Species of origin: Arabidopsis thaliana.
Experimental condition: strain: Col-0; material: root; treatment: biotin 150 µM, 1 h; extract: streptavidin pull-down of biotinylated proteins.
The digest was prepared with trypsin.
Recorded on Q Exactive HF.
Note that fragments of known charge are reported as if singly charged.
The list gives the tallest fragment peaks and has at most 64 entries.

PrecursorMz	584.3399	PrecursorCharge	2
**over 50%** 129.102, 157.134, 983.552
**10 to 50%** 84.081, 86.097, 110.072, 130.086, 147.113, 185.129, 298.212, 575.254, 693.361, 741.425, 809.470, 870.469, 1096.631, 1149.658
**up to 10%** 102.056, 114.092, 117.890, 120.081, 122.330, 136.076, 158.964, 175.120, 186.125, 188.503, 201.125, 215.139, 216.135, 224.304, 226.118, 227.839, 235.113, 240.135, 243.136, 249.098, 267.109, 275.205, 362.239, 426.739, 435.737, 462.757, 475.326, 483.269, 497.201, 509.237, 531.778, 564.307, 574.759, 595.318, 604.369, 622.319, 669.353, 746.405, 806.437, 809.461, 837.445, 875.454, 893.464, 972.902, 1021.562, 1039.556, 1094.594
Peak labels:
ion	m/z
y1 +K	147.113
y2 +K	275.205
y3 +S	362.239
y4 +I	475.326
y5 +E	604.369
y6 +H	741.425
y7 +E	870.469
y7^2+	435.737
y8 +L	983.552
y9 +I	1096.631
b2 +AI	185.129
b3 +L	298.212
b5 +EH	564.307
b6 +E	693.361
b7 +I	806.437
b8 +S	893.464
b9 +K	1021.562
y1-H2O	129.102
y1-NH3	130.086
y7-H2O^2+	426.739
y8-H2O^2+	483.269
b8-H2O	875.454
a2	157.134
internal-IS	201.125
internal-LE-CO	215.139
internal-SK	216.135
internal-LE	243.136
internal-EH-H2O	249.098
internal-EH	267.109
internal-LEHE	509.237
imm K-NH3	84.081
imm L/I	86.097
imm E	102.056
imm H	110.072
Assignment: AILEHEISKK (confidence 0.99)
Modified residues: none
Molecular formula: C52H90N14O16
Monoisotopic mass: 1166.6659 Da
Precursor error: -0.6 ppm
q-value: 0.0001
Species: Arabidopsis thaliana
Observed mass: 1166.665 Da
Residues the ladder does not order: none